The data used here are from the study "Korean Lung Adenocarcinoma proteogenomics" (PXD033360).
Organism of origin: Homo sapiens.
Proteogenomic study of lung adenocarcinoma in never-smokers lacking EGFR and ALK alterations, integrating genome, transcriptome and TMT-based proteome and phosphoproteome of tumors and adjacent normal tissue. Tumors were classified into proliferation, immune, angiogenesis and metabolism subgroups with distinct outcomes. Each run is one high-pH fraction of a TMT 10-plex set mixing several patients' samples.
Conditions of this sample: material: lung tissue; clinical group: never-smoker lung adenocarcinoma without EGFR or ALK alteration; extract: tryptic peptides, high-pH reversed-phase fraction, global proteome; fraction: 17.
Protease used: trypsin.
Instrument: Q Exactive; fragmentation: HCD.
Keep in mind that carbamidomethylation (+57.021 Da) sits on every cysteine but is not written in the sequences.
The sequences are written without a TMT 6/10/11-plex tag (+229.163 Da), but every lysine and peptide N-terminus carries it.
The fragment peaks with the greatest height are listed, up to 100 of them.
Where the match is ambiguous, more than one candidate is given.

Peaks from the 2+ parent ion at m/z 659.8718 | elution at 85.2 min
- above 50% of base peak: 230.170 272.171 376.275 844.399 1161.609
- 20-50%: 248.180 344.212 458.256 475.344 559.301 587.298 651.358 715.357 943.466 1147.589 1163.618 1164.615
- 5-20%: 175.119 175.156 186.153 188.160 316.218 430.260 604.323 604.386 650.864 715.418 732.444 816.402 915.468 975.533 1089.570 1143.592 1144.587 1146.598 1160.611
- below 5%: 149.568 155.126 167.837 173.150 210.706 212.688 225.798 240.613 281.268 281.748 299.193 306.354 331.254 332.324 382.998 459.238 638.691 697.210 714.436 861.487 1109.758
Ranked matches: {"NNEQEVK": "99%"}
Elemental formula: C50[13C]8H97N13[15N]2O19
Monoisotopic mass: 1317.7294 Da
Share of listed intensity explained: 57%
Source protein: Ral GTPase-activating protein subunit beta (RALGAPB, Q86X10)
Precursor neutral mass: 1317.729 Da
Matched peaks: cleaved tag 230.170, y1 376.275, b5 844.399, b3 587.298, y2 475.344, b1 344.212, prec-NH3²⁺ 651.358, b6 943.466, b2 458.256, a3 559.301, b4 715.357, y4 732.444, y6 975.533, a5 816.402, y3 604.386, a1 316.218, y4-NH3 715.418, prec-H2O²⁺ 650.864, a2 430.260, a6 915.468, y5 861.487, y4-H2O 714.436